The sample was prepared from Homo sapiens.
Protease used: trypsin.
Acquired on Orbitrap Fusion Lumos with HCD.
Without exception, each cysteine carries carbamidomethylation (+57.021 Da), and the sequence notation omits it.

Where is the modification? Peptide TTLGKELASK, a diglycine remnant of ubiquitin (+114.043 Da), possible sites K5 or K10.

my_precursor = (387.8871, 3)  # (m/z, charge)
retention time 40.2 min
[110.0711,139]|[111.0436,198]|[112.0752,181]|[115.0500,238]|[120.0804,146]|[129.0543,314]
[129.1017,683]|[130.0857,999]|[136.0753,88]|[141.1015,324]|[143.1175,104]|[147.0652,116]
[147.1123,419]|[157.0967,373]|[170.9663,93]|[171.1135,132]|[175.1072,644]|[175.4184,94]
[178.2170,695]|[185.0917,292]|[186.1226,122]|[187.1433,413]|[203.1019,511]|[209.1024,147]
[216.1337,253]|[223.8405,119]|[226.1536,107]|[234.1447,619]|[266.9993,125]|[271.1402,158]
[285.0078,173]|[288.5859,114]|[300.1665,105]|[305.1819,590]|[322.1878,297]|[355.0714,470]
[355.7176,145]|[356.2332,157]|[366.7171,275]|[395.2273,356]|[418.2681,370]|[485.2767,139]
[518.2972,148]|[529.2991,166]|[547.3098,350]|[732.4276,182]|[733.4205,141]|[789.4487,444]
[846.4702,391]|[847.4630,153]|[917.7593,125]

Compatible with y1 at 147.1123, y2 at 234.1447 and y3 at 305.1819: K5. Not compatible: K10. The modified site is K5, giving TTLGK[+114.0429]ELASK.

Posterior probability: 99%
Fragment matches: 129.1017 y1-H2O, 130.0857 y1-NH3, 143.1175 internal-LG-CO, 147.1123 y1, 171.1135 internal-LG, 175.1072 a2, 185.0917 b2-H2O, 203.1019 b2, 216.1337 y2-H2O, 234.1447 y2, 300.1665 internal-GK[+114.0429], 305.1819 y3, 395.2273 y6++, 418.2681 y4, 529.2991 y5-H2O, 547.3098 y5, 789.4487 y6, 846.4702 y7